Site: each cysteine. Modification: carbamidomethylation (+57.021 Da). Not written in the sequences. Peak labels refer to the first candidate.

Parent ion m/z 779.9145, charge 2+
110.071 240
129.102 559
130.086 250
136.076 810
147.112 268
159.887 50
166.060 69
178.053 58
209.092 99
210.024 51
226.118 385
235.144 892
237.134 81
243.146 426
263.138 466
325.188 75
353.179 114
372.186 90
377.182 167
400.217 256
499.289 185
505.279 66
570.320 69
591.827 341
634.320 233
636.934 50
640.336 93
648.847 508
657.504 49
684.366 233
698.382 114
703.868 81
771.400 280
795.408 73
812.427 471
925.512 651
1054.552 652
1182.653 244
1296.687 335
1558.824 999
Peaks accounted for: 147.11 y1; 400.22 y4; 499.29 y5; 570.32 y6; 684.37 y7; 812.43 y8; 925.51 y9; 1054.55 y10; 1182.65 y11; 591.83 y11(2+); 1296.69 y12; 648.85 y12(2+); 698.38 y13(2+); 263.14 b2; 377.18 b3; 505.28 b4; 634.32 b5; 129.10 y1-H2O; 130.09 y1-NH3; 795.41 y8-NH3; 640.34 y12-NH3(2+); 235.14 a2; 771.40 prec-NH3(2+); 1558.82 prec; 243.15 internal NK; 353.18 internal VN[Ammonia-loss]GV; 372.19 internal NKE; 136.08 imm(Y)
Call: YVNKEIQNAVN[Ammonia-loss]GVK
Match probability: 0.70
Observed mass: 1557.814 Da

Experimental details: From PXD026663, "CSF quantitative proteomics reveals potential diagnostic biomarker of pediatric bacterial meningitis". Organism(s): Homo sapiens. Label-free proteomics of cerebrospinal fluid from children with bacterial meningitis, viral meningitis and non-infected hospital controls. The aim is to find proteins that distinguish bacterial meningitis from the other groups as diagnostic biomarkers. The sample: material: cerebrospinal fluid. For digestion, trypsin was used. Data acquired on Q Exactive. Processing: isotope clusters collapsed and converted to charge 1; other peaks left as measured.